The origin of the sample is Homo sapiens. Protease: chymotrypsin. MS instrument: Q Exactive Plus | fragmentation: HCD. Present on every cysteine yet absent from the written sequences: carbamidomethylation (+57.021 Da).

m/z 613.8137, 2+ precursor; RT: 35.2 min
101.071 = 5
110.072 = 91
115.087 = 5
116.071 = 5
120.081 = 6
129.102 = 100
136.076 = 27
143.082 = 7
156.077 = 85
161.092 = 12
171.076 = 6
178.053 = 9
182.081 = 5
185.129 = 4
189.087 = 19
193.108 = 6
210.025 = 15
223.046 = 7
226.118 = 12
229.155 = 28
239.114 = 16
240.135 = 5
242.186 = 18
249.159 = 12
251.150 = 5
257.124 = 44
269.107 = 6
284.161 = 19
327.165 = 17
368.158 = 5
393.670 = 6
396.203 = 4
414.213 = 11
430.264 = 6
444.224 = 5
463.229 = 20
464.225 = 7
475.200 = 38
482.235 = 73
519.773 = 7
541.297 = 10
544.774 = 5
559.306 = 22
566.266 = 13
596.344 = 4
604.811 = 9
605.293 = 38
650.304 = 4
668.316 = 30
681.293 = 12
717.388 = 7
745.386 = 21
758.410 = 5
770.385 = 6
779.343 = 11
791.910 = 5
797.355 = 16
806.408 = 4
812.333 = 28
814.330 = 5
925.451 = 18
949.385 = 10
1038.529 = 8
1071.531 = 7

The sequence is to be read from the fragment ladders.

Neutral mass 1225.613 Da (precursor m/z 613.8137, 2+).

The y ladder begins at 19.018 (water plus a proton) and is read from the C-terminus:
y1 156.077: +137.059 = H
y2 257.124: +101.047 = T
y4 482.235: +225.111 = tentatively P + Q, order unknown
y5 668.316: +186.081 = W
y6 797.355: +129.039 = E
y7 925.451: +128.096 = K
y8 1038.529: +113.078 = L/I
The gap from the last y ion to the whole peptide (MH+) is 188.09, which corresponds to tentatively S + T, order unknown

Series: b; read from: N-terminus; start: a proton (1.007):
b2 189.087: +188.080 = tentatively G + M, or S + T, order unknown
b4 430.264: +241.177 = tentatively K + L/I, order unknown
b5 559.306: +129.042 = E
b6 745.386: +186.080 = W

Putting the steps together: [188.080 Da]LKEW[225.111 Da]TH. This is not a full sequence. L = Leu or Ile.

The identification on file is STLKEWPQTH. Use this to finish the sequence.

ST accounts for the 188.080 gap (calc. 188.080).
PQ accounts for the 225.111 gap (calc. 225.111).
Whole peptide: calculated 1225.609 Da, measured 1225.613.

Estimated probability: 99%
Fragment ions: 156.077 (y1); 257.124 (y2); 482.235 (y4); 668.316 (y5); 797.355 (y6); 925.451 (y7); 463.229 (y7 2+); 1038.529 (y8); 519.773 (y8 2+); 189.087 (b2); 430.264 (b4); 559.306 (b5); 745.386 (b6); 239.114 (y2-H2O); 368.158 (y3-NH3); 464.225 (y4-H2O); 650.304 (y5-H2O); 779.343 (y6-H2O); 171.076 (b2-H2O); 284.161 (b3-H2O); 541.297 (b5-H2O); 161.092 (a2); 717.388 (a6); 604.811 (prec-H2O 2+); 605.293 (prec-NH3 2+); 226.118 (internal PQ); 242.186 (internal LK); 327.165 (internal PQT); 444.224 (internal KEW); 101.071 (immonium Q); 110.072 (immonium H)